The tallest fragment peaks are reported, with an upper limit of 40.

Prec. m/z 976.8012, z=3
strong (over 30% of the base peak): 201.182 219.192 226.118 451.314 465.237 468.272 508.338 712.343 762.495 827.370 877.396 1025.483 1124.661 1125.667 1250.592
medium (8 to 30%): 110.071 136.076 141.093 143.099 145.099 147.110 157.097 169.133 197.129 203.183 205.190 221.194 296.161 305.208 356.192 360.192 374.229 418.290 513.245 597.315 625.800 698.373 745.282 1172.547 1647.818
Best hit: [iTRAQ8plex]-C[Carbamidomethyl]PAEDPPTPVYFPQPDDC[Carbamidomethyl]SK[iTRAQ8plex] - 90%
PTMs: an iTRAQ 8-plex tag on the N-terminus, carbamidomethylation on C1, carbamidomethylation on C18 and an iTRAQ 8-plex tag on K20
Mass error: -3.9 ppm
Bond coverage: 7 of 19
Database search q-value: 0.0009
Stretches of unproven order: P2-D5, P6-T8, P9-F12, P13-Q14, P15-D17, C18-S19
Ion assignments: b(5) 877.396, y(6) 1025.483, b(1) 465.237, y(8) 1250.592, y(1) 451.314, intact tag 305.208, y(6)^2 513.245, immonium Y 136.076, b(8) 1172.547, internal PVY 360.192, internal PPT 296.161, y(3) 698.373, y(8)^2 625.800

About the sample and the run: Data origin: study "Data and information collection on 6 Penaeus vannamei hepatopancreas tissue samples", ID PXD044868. Organism: Penaeus vannamei. The sample: material: hepatopancreas; treatment: white spot syndrome virus infection; time: 12 h post infection. Peptides were produced with trypsin as the protease. Acquisition was done on Q Exactive HF.